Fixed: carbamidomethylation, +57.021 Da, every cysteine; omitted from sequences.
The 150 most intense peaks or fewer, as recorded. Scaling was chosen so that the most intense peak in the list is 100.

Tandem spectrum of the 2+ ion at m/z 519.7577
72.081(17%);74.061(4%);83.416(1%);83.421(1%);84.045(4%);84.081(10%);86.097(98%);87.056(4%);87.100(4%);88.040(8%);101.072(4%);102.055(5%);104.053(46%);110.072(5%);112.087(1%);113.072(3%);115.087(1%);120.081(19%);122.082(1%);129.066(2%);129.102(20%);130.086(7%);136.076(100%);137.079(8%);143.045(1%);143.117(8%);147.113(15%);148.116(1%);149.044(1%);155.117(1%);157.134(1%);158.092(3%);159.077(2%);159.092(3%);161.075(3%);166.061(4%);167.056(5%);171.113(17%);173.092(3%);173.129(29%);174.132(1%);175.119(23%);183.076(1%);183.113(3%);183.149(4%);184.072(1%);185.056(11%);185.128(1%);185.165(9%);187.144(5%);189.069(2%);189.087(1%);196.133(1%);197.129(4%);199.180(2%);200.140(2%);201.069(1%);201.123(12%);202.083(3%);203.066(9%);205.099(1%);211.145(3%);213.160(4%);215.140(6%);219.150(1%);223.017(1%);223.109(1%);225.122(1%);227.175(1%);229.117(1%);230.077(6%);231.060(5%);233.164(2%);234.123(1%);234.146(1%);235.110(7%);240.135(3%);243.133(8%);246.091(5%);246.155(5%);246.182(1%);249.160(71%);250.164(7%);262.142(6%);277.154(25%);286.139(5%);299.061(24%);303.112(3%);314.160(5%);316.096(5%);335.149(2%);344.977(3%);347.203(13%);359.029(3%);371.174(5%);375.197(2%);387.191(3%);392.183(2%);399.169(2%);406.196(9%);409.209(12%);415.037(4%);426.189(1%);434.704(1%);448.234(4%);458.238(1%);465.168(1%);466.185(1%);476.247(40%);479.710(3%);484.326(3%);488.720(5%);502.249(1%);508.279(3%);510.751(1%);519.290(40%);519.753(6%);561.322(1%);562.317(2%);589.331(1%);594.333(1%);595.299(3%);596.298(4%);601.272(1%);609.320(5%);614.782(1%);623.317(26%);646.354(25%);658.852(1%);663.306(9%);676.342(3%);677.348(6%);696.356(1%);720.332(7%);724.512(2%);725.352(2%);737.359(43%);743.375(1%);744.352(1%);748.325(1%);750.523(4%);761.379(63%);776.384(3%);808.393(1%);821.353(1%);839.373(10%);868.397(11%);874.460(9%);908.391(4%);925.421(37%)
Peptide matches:
1. LGMNFETAR - 0.99
Modified residues: none
Monoisotopic mass: 1037.4964 Da
Intensity explained: 35%
Backbone bonds with an ion: 8 of 8
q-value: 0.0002
Interpreted peaks: y1 = 175.119 | y2 = 246.155 | y3 = 347.203 | y4 = 476.247 | y5 = 623.317 | y6 = 737.359 | y7 = 868.397 | y7^2 = 434.704 | y8 = 925.421 | b2 = 171.113 | y1-17 = 158.092 | y4-18 = 458.238 | y6-17 = 720.332 | y7-17^2 = 426.189 | y8-17 = 908.391 | b4-17 = 399.169 | a2 = 143.117 | p-18^2 = 510.751 | p^2 = 519.753 | internal GMN = 303.112 | imm(T) = 74.061 | imm(E-18) = 84.045 | imm(L/I) = 86.097 | imm(N) = 87.056 | imm(E) = 102.055 | imm(M) = 104.053 | imm(R-17) = 112.087 | imm(F) = 120.081 | imm(L/I) iso1 = 87.100

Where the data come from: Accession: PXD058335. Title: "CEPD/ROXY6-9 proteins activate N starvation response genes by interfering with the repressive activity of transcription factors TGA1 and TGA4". The specimen is from Arabidopsis thaliana. Recorded for this sample: strain: Col-0; material: root; treatment: biotin 150 µM, 1 h; extract: streptavidin pull-down of biotinylated proteins. Proteolysis: trypsin. The data come from Q Exactive HF. Note that fragments of known charge are reported as if singly charged.